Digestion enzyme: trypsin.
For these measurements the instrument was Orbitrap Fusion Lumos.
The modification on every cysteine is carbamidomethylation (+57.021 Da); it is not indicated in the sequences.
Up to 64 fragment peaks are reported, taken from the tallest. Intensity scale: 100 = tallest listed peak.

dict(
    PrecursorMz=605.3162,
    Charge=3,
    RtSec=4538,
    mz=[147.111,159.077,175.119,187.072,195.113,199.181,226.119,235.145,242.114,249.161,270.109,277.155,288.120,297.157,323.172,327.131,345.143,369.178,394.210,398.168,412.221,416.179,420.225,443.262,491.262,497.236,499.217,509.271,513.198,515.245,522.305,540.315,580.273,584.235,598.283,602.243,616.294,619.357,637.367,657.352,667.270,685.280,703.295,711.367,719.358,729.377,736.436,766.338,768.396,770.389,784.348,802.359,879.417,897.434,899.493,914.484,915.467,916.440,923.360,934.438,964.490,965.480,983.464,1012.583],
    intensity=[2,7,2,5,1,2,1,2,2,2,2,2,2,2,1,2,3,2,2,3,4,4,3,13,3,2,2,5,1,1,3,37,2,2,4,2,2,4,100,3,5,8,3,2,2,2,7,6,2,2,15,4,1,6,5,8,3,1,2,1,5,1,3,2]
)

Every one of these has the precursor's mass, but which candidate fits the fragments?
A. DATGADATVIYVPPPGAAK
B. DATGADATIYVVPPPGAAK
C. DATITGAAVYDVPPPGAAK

The answer is A, DATGADATVIYVPPPGAAK. Totals of matched b and y ions: 14 for A, 11 for B and 7 for C.

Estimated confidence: very strong, 99%
Fragment matches: {"147.111": "y1", "159.077": "a2", "187.072": "b2", "195.113": "internal PP", "226.119": "internal PGA", "249.161": "internal IY-CO", "270.109": "b3-H2O", "277.155": "internal IY", "288.120": "b3", "297.157": "internal PGAA", "323.172": "internal PPGA", "327.131": "b4-H2O", "345.143": "b4", "394.210": "internal PPGAA", "398.168": "b5-H2O", "416.179": "b5", "420.225": "internal PPPGA", "443.262": "y5", "491.262": "internal PPPGAA", "513.198": "b6-H2O", "540.315": "y6", "584.235": "b7-H2O", "602.243": "b7", "637.367": "y7", "685.280": "b8-H2O", "703.295": "b8", "736.436": "y8", "784.348": "b9-H2O", "802.359": "b9", "897.434": "b10-H2O", "899.493": "y9", "1012.583": "y10"}